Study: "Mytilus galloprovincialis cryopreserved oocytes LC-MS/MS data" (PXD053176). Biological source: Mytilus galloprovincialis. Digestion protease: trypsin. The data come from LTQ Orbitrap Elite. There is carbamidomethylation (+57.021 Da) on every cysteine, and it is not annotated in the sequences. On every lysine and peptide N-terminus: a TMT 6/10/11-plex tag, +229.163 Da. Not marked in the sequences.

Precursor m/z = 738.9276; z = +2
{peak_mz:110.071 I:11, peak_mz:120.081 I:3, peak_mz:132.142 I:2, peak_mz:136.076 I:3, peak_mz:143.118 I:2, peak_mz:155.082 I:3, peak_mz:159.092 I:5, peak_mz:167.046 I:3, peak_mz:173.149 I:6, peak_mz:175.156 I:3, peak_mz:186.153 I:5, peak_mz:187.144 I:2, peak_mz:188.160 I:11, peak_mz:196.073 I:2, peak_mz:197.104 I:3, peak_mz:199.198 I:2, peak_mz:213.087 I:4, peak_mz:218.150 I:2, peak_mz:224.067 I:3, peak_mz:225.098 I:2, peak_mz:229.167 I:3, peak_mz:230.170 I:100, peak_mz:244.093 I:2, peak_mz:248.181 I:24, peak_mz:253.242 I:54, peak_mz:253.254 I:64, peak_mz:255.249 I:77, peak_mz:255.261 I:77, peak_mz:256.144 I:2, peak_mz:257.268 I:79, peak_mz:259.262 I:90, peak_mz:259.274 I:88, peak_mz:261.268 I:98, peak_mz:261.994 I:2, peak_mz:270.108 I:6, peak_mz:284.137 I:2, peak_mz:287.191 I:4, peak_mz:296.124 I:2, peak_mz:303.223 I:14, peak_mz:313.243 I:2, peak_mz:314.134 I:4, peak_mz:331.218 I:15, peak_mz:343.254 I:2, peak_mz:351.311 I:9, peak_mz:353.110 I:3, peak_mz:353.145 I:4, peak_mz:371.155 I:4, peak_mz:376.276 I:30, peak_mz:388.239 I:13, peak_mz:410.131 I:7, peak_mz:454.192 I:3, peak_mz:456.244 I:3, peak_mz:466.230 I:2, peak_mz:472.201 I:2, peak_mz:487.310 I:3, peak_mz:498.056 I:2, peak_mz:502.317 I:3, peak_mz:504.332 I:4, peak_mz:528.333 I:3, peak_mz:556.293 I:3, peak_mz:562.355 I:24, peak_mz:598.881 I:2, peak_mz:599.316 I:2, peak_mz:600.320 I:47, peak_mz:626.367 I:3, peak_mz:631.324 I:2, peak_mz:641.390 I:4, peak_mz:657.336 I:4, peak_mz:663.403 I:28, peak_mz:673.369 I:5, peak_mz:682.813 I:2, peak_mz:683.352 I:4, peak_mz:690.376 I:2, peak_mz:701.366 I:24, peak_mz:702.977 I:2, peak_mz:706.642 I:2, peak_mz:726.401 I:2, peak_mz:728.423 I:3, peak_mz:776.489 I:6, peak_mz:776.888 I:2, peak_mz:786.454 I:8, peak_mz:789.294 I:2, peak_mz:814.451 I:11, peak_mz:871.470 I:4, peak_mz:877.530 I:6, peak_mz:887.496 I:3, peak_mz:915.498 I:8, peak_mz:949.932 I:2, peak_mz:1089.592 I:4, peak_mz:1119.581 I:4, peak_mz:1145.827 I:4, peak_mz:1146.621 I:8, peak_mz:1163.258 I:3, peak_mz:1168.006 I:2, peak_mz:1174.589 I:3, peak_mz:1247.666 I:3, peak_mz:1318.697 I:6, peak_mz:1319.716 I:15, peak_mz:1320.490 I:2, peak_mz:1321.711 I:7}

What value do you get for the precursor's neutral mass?
1475.841 Da, found by subtracting 1.00728 from the m/z and multiplying the difference by 2.

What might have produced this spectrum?
TGPDTITWK, probability 0.99

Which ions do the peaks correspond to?
imm(W) 159.092
cleaved tag 230.170
a_1 303.223
b_1 331.218
y_1 376.276
b_2 388.239
y_2 562.355
b_4 600.320
y_3 663.403
a_5 673.369
b_5-H2O 683.352
b_5 701.366
y_4 776.489
a_6 786.454
b_6 814.451
y_5 877.530
b_7 915.498

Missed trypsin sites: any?
Missed cleavages: none.

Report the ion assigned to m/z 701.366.
m/z: 701.366 | Ion: b_5 | Description: the first 5 residues (TGPDT), charge 1+